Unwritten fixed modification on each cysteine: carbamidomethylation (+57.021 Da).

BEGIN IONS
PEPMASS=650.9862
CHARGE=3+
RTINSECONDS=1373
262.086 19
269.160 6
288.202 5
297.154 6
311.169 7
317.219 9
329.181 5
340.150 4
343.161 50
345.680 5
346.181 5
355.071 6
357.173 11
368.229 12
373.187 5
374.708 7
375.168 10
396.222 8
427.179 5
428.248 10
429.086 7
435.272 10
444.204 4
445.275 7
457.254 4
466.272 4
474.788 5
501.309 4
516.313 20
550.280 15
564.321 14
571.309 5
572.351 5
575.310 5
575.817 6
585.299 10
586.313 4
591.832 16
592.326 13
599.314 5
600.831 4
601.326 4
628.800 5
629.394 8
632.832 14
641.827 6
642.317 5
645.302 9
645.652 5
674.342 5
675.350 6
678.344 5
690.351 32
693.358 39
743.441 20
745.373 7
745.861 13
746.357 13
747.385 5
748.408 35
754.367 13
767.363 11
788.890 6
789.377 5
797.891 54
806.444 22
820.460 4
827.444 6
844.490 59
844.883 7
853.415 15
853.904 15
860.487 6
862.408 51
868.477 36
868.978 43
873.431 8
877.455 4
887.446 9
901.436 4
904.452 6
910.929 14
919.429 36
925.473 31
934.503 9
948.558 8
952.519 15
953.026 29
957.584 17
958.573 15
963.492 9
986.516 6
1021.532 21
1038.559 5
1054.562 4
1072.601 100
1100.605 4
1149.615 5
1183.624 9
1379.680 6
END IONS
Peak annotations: 288.202 = y2 +IR; 435.272 = y3 +F; 564.321 = y4 +E; 693.358 = y5 +E; 806.444 = y6 +I; 934.503 = y7 +Q; 1021.532 = y8 +S; 1149.615 = y9 +K; 575.310 = y9^2+; 632.832 = y10^2+ +D; 1379.680 = y11 +D; 690.351 = y11^2+; 754.367 = y12^2+ +Q; 797.891 = y13^2+ +S; 862.408 = y14^2+ +E; 919.429 = y15^2+ +N; 357.173 = b3 +LNE; 444.204 = b4 +S; 675.350 = y5-H2O; 745.373 = y12-H2O^2+; 745.861 = y12-NH3^2+; 788.890 = y13-H2O^2+; 789.377 = y13-NH3^2+; 853.415 = y14-H2O^2+; 853.904 = y14-NH3^2+; 910.929 = y15-NH3^2+; 340.150 = b3-NH3; 427.179 = b4-NH3; 329.181 = a3; 645.302 = prec-NH3^3+; 575.817 = y9^2+ isotope; 746.357 = y12-NH3^2+ isotope
Best match: LNESQDDKSQIEEFIR
ID confidence: 0.99
Mods: none | Share of listed intensity explained: 36% | Cleavages seen: 14 of 15 | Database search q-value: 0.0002 | Source protein: 4-hydroxyphenylpyruvate dioxygenase (hppD, Q1D8M0) | Protein positions: 217-232 | Taxon: Myxococcus xanthus | Precursor neutral mass: 1949.937 Da | Termini: one end was not made by the enzyme | Residues the ladder does not order: I15-R16

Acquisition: The sample originates from Myxococcus xanthus DK 1622. The sample: strain: DK1622 background; material: cells. Proteins were subjected to digestion with trypsin. Measured on Orbitrap Exploris 480 (HCD).